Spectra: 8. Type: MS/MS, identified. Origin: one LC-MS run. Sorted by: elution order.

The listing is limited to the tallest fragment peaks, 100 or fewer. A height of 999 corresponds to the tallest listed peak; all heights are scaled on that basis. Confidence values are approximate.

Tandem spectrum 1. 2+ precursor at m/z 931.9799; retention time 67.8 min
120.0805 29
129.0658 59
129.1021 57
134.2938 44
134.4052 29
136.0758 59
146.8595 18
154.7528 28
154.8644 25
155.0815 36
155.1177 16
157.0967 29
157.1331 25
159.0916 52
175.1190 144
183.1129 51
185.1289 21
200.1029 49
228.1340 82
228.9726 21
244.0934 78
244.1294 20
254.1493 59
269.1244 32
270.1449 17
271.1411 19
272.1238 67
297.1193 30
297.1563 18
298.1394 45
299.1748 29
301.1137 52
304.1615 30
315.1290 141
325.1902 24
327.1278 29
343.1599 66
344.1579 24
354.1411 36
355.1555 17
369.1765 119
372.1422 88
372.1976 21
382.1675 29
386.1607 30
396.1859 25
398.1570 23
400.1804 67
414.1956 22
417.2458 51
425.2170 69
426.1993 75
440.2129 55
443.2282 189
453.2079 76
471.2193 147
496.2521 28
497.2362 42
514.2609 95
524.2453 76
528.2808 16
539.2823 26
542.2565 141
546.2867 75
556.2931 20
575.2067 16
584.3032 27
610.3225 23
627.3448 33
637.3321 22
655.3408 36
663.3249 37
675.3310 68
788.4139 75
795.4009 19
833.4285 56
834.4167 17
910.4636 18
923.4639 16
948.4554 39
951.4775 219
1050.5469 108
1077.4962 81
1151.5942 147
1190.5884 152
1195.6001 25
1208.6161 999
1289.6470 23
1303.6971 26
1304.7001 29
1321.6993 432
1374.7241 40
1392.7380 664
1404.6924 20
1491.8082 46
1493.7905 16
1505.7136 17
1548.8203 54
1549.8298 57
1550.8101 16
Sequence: AGADGVAIGTVYIEEIER, probability 99%
Peaks accounted for:
1208.6161,y10+
1392.7380,y12+
1321.6993,y11+
951.4775,y7+
443.2282,a6+
471.2193,b6+
1151.5942,y9+
175.1190,y1+
315.1290,b4+
542.2565,b7+
1050.5469,y8+
514.2609,a7+
228.1340,internal GVA
244.0934,internal GAD
453.2079,b6-H2O+
524.2453,b7-H2O+
546.2867,y4+
788.4139,y6+
675.3310,y5+
272.1238,internal DGV
343.1599,internal ADGV
136.0758,Imm-Y
129.0658,b2+
129.1021,internal GV-CO
1549.8298,y14+ isotope
1548.8203,y14+
301.1137,internal GADG
417.2458,y3+
200.1029,b3+
1491.8082,y13+
1374.7241,y12-H2O+
354.1411,b5-H2O+
655.3408,b8+
627.3448,a8+
304.1615,y2+
297.1193,b4-H2O+
157.0967,internal GV
1304.7001,y11-H2O+ isotope
1303.6971,y11-H2O+
157.1331,internal AI-CO
637.3321,b8-H2O+
185.1289,internal AI
795.4009,b10-H2O+
923.4639,precursor-NH3++
528.2808,y4-H2O+
Probable co-eluting peptide: WGDTDVIEDGIGTWGSR (2+, m/z 932.43): b5+ 575.2067, y6+ 663.3249, y8+ 833.4285, y9+ 948.4554, y10+ 1077.4962, y12+ 1289.6470, y14+ 1505.7136

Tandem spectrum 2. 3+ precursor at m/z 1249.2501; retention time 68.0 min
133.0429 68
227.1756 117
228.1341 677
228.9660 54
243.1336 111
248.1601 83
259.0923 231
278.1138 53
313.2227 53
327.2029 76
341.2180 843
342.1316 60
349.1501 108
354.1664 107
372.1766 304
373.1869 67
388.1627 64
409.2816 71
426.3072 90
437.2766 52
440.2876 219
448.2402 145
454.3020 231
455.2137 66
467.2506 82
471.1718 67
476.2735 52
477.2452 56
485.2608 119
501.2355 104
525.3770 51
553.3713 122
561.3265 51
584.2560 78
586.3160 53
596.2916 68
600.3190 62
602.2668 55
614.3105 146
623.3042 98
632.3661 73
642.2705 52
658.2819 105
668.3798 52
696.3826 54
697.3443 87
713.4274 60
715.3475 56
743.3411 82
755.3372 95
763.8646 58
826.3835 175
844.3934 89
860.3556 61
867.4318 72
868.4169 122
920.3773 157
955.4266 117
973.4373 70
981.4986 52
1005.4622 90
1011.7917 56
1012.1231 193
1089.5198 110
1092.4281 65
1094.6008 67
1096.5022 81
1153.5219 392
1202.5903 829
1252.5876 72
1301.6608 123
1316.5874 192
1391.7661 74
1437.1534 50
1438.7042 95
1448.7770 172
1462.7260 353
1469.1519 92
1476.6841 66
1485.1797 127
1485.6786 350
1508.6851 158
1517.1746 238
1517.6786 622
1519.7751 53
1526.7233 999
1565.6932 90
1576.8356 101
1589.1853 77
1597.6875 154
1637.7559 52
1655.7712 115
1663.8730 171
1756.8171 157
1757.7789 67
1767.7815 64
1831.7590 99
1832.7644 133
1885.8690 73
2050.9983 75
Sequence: LNLLVC(+57.02)PPYNADFDGDEM(+15.99)NLHVPQSEEAIAETK, probability 90%
Peaks accounted for:
341.2180,b3+
1202.5903,y11+
228.1341,b2+
1517.6786,y27++ isotope
1485.6786,y27-CH4SO++ isotope
1517.1746,y27++
454.3020,b4+
440.2876,internal NLLV
448.2402,y4+
1485.1797,y27-CH4SO++
1301.6608,y12+
553.3713,b5+
349.1501,internal YNA
658.2819,internal PPYNAD
426.3072,a4+
248.1601,y2+
632.3661,y6+
133.0429,Imm-C(cam)
313.2227,a3+
642.2705,internal PQSEEA
437.2766,b4-NH3+
561.3265,y5+
525.3770,a5+

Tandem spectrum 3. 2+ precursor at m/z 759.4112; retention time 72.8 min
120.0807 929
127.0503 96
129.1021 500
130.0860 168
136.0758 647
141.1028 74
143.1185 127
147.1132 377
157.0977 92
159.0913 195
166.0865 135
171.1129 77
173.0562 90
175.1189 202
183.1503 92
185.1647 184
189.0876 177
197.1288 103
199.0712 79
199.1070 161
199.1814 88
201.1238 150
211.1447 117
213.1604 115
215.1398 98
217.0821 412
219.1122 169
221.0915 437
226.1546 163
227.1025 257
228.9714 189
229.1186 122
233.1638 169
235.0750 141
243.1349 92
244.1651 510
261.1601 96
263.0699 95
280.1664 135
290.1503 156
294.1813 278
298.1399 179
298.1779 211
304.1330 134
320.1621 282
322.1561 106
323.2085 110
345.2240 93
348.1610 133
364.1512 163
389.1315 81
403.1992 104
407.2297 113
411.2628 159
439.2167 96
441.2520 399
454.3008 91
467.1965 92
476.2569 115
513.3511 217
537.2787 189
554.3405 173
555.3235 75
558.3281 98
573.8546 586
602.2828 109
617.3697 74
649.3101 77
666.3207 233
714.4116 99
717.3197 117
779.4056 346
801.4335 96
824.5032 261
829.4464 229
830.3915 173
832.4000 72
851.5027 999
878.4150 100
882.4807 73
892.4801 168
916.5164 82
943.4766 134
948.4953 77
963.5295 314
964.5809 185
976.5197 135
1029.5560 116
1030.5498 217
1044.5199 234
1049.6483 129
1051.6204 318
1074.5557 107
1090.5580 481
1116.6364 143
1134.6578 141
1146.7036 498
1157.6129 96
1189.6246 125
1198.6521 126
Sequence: YGVM(+15.99)SLPTVIFFK, probability 90%
Peaks accounted for:
851.5027,y7+
120.0807,Imm-F
136.0758,Imm-Y
129.1021,y1-H2O+
221.0915,b2+
441.2520,y3+
147.1132,y1+
1051.6204,y9+
320.1621,b3+
294.1813,y2+
298.1779,internal SLP
964.5809,y8+
554.3405,y4+
130.0860,y1-NH3+
411.2628,internal LPTV
1134.6578,y10-CH4SO+
280.1664,internal SLP-H2O
304.1330,internal GVM(+15.99)
348.1610,internal M(+15.99)SL
1198.6521,y10+
403.1992,b4-CH4SO+
558.3281,internal PTVIF
467.1965,b4+
649.3101,b6-H2O+
Probable co-eluting peptide: AFAISLGIEYPLPK (2+, m/z 759.93): b2+ 219.1122, y2+ 244.1651, b3+ 290.1503, y4+ 454.3008, y5+ 617.3697, y8+ 916.5164, y10+ 1116.6364

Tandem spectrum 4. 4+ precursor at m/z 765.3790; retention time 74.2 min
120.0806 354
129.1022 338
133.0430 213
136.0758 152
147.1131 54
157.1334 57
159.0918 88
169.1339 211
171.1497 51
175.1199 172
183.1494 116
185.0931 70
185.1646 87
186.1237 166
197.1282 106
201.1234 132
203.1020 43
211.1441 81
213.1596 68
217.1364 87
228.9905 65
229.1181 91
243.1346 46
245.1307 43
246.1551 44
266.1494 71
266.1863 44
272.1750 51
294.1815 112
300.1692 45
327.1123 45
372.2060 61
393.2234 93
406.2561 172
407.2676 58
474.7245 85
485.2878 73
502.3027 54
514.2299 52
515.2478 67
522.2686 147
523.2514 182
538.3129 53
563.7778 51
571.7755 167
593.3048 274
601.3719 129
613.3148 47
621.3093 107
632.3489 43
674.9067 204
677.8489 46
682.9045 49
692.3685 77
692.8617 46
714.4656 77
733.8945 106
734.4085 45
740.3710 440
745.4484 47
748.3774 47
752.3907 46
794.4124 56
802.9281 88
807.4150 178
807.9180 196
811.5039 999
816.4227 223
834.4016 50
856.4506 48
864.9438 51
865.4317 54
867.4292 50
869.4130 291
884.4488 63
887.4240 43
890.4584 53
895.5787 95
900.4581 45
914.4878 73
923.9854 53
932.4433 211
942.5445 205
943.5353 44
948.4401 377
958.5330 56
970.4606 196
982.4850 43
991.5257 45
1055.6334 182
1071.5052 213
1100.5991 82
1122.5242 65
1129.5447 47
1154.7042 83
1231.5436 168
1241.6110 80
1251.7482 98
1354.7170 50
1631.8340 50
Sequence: GKWLFLFAHPADFTPVC(+57.02)TTEFAEFAR, probability 99%
Peaks accounted for:
740.3710,y6+
120.0806,Imm-F
869.4130,y7+
593.3048,y5+
816.4227,b14++
1071.5052,y9+
133.0430,Imm-C(cam)
970.4606,y8+
807.9180,b14-NH3++
807.4150,b14-H2O++
175.1199,y1+
1231.5436,y10+
186.1237,b2+
522.2686,y4+
393.2234,y3+
159.0918,Imm-W
1100.5991,b9+
692.3685,b12++
485.2878,b4+
914.4878,b16++
372.2060,b3+
864.9438,b15++
1631.8340,b14+
856.4506,b15-NH3++
745.4484,b6+
246.1551,y2+
632.3489,b5+

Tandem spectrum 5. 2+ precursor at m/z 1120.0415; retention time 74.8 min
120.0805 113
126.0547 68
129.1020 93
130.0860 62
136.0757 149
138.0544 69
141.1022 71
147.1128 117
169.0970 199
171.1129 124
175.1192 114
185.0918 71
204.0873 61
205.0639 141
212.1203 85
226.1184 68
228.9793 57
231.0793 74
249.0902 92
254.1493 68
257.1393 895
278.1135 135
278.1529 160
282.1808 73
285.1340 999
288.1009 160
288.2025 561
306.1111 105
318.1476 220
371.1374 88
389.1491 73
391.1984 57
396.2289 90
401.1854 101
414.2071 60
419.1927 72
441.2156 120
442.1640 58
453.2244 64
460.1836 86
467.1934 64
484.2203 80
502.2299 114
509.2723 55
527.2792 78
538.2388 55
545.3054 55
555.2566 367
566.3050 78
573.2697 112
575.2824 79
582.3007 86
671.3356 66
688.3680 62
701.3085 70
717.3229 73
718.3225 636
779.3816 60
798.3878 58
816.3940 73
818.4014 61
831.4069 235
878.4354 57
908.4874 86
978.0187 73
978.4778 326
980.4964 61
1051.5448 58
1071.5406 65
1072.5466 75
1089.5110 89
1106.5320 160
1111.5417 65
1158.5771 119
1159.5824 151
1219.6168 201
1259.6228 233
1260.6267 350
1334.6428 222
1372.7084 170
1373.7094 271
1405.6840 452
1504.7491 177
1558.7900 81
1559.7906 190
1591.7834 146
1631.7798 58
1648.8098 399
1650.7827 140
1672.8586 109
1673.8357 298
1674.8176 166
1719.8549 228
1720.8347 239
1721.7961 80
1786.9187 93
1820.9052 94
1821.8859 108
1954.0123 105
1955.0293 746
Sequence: IGM(+15.99)TTAGSVADLQFIYNYMK, probability 99%
Peaks accounted for:
718.3225,y5+
1405.6840,y11+
1648.8098,y14+
555.2566,y4+
978.4778,y7+
831.4069,y6+
1719.8549,y15+
1334.6428,y10+
318.1476,b3+
1219.6168,y9+
1504.7491,y12+
288.1009,internal GM(+15.99)T-H2O
1106.5320,y8+
278.1529,y2+
136.0757,Imm-Y
1591.7834,y13+
171.1129,b2+
441.2156,y3+
147.1128,y1+
502.2299,b5-H2O+
120.0805,Imm-F
573.2697,b6-H2O+
306.1111,internal GM(+15.99)T
401.1854,b4-H2O+
129.1020,y1-H2O+
1089.5110,y8-NH3+
527.2792,b6-CH4SO+
717.3229,b8-H2O+
816.3940,b9-H2O+
419.1927,b4+
254.1493,b3-CH4SO+
671.3356,b8-CH4SO+
130.0860,y1-NH3+
1631.7798,y14-NH3+
391.1984,a4+

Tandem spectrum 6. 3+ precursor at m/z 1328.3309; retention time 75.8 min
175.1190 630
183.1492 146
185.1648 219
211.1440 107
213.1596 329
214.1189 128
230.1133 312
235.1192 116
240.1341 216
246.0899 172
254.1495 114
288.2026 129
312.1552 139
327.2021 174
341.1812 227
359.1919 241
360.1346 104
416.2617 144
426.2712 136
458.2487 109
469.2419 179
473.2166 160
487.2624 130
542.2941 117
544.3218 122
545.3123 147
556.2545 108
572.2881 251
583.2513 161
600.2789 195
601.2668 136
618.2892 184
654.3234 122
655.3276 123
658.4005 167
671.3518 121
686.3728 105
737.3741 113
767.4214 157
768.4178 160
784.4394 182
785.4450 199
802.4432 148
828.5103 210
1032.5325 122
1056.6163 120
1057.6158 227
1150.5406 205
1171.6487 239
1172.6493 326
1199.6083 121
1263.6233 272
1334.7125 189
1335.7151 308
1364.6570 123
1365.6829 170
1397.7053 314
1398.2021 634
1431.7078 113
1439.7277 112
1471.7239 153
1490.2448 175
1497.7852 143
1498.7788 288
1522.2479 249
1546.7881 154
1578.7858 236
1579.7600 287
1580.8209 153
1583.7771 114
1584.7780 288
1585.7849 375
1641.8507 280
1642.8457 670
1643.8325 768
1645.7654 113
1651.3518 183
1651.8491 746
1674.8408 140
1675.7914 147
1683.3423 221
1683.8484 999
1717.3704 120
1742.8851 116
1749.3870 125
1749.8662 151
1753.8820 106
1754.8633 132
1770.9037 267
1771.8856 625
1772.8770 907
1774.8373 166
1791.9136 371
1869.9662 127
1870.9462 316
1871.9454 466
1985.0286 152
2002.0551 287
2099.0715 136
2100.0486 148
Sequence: GSITQMPILTM(+15.99)PNDDITHPIPDLTGYITEGQITLDR, probability 90%
Peaks accounted for:
1398.2021,y25++ isotope
175.1190,y1+
1791.9136,y16+
1397.7053,y25++
2002.0551,y18+
359.1919,b4+
341.1812,b4-H2O+
1683.3423,y30++
240.1341,b3-H2O+
600.2789,b6-H2O+
618.2892,b6+
1651.3518,y30-CH4SO++
784.4394,y7-H2O+
469.2419,b5-H2O+
1365.6829,y12+
1985.0286,y18-NH3+
802.4432,y7+
601.2668,b6-NH3+
1032.5325,y9+

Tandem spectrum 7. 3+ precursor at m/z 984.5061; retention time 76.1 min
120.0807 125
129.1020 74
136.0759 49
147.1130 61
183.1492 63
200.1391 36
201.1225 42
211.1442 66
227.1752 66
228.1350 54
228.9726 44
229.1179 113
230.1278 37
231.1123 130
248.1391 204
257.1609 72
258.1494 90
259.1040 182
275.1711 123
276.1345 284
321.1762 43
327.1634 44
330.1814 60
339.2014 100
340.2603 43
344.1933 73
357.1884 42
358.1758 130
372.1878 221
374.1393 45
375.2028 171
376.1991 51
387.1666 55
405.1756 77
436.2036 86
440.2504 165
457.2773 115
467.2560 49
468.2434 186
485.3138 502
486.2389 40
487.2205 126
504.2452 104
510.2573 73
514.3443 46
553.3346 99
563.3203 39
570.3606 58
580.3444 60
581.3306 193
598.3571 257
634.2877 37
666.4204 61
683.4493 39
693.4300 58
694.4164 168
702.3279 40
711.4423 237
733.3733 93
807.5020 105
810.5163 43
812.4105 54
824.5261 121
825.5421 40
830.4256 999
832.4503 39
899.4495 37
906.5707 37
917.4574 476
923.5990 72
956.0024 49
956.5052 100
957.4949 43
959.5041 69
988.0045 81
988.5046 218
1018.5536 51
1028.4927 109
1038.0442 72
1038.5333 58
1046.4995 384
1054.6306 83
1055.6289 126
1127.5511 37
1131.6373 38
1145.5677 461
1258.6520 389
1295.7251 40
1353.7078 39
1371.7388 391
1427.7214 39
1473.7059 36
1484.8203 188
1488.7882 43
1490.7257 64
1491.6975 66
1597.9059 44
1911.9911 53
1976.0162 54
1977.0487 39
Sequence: QFVEFQVVPEM(+15.99)IGHYLGEFSIPIQK, probability 90%
Peaks accounted for:
485.3138,y4+
276.1345,b2+
248.1391,a2+
375.2028,b3+
358.1758,b3-NH3+
487.2205,b4-NH3+
120.0807,Imm-F
275.1711,y2+
504.2452,b4+
956.5052,y17-CH4SO++ isotope
339.2014,internal PIQ
988.0045,y17++
405.1756,internal EFQ
129.1020,y1-H2O+
257.1609,y2-H2O+
959.5041,b8-H2O+
147.1130,y1+
387.1666,internal EFQ-H2O
1018.5536,y9+
136.0759,Imm-Y
956.0024,y17-CH4SO++
374.1393,internal PEM(+15.99)
1488.7882,y13+
357.1884,b3-H2O+
486.2389,b4-H2O+
1131.6373,y10+
634.2877,b5-NH3+
Probable co-eluting peptide: SGNLLILLVESPPSIDSSK (2+, m/z 985.05): b3+ 259.1040, y3+ 321.1762, b4+ 372.1878, y4+ 436.2036, b6+ 598.3571, b7+ 711.4423, y7+ 733.3733, b8+ 824.5261, y8+ 830.4256, y9+ 917.4574, b9+ 923.5990, y10+ 1046.4995, y11+ 1145.5677, y12+ 1258.6520, y13+ 1371.7388, y14+ 1484.8203, y15+ 1597.9059

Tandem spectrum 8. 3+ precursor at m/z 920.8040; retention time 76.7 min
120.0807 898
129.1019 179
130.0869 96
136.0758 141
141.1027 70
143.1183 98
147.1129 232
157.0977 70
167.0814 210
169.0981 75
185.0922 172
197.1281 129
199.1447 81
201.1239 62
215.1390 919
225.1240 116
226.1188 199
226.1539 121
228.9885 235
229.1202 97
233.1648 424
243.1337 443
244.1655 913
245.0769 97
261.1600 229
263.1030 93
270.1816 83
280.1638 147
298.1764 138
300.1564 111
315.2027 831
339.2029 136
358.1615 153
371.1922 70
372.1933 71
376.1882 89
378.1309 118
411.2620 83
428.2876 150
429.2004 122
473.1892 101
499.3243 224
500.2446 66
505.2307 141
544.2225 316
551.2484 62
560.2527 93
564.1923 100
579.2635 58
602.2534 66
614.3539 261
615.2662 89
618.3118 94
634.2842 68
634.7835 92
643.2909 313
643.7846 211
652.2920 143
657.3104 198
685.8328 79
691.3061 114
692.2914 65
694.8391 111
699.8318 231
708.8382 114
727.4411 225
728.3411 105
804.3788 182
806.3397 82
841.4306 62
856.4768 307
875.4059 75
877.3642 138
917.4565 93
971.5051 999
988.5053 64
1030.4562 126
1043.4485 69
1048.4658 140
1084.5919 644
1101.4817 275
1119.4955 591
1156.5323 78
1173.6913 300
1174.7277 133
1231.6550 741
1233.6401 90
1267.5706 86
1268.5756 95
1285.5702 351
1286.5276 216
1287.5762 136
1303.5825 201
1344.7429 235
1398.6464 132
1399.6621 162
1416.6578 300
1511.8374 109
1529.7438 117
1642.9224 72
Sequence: EIFDDADKNAPSIIFIDEIDAIAPK, probability 99%
Peaks accounted for:
971.5051,y9+
215.1390,a2+
244.1655,y2+
120.0807,Imm-F
315.2027,y3+
1231.6550,y11+
1084.5919,y10+
1119.4955,b10+
243.1337,b2+
233.1648,internal IF-CO
1285.5702,b12-H2O+
643.2909,b12-H2O++
856.4768,y8+
1416.6578,b13+
1101.4817,b10-H2O+
614.3539,y6+
1344.7429,y12+
147.1129,y1+
699.8318,b13-H2O++
261.1600,internal IF
727.4411,y7+
499.3243,y5+
643.7846,b12-NH3++
167.0814,internal PS-H2O
1303.5825,b12+
129.1019,y1-H2O+
185.0922,internal PS
358.1615,internal IDE
428.2876,y4+
652.2920,b12++
505.2307,b4+
1048.4658,b9+
298.1764,y3-NH3+
1398.6464,b13-H2O+
1030.4562,b9-H2O+
429.2004,internal EIDA
226.1539,y2-H2O+
378.1309,internal FDD
1529.7438,b14+
225.1240,b2-H2O+
708.8382,b13++
300.1564,internal IDA
473.1892,internal DEID
229.1202,internal ID
245.0769,internal DE
130.0869,y1-NH3+
263.1030,internal FD
560.2527,b10++
376.1882,internal IFD
411.2620,y4-NH3+
169.0981,internal AP
372.1933,b3-H2O+
141.1027,internal AP-CO
157.0977,internal PS-CO
371.1922,internal DAIA
602.2534,b5-H2O+
201.1239,internal SI
551.2484,b10-H2O++

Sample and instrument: The sample: organism: Metallosphaera javensis and Candidatus Micrarchaeota ARM-1; material: whole cells; treatment: co-culture with symbiont ARM-1. Proteins were proteolysed with trypsin. MS2 spectra: HCD, acquired on Orbitrap Exploris 480.